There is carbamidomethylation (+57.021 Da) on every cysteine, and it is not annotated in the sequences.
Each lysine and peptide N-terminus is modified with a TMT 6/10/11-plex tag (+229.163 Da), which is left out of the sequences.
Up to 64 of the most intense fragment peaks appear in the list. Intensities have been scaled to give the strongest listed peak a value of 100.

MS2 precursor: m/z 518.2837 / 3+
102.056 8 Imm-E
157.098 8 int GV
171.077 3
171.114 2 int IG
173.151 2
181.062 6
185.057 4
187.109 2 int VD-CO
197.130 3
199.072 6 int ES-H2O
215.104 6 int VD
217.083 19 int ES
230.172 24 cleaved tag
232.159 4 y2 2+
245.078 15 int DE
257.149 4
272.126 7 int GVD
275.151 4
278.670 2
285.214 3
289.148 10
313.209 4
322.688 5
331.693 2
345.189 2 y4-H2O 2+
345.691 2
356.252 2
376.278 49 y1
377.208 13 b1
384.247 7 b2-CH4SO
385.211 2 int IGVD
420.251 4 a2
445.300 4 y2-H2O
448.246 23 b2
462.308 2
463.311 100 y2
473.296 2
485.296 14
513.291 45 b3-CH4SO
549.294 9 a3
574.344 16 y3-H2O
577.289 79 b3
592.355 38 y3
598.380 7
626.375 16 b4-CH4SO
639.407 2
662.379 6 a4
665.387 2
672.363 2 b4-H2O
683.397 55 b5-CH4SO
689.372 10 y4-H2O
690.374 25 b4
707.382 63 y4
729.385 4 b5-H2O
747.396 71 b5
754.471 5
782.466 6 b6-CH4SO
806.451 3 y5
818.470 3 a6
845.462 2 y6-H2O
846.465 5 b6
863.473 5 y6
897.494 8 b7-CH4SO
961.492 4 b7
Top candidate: M(ox)AEIGVDESK - 0.99
Modified residues: oxidation on M1
Chemical formula: C60[13C]8H115N13[15N]2O23S
Calculated monoisotopic mass: 1551.8220 Da
Precursor mass error: +4.7 ppm
Share of listed intensity explained: 90%
Cleavages seen: 9 of 9
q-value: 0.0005
From protein: Glycolate oxidase iron-sulfur subunit (Dhaf_4384, B8FVI7)
Organism: Desulfitobacterium hafniense
Measured neutral mass: 1551.829 Da

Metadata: Sample from Desulfitobacterium hafniense DCB-2. Sample details: strain: DCB-2; material: cells; extract: OFF-Gel peptide fraction; fraction: 01. Protease for the digest: trypsin. Spectra were acquired by HCD fragmentation; the instrument was Orbitrap Fusion Lumos.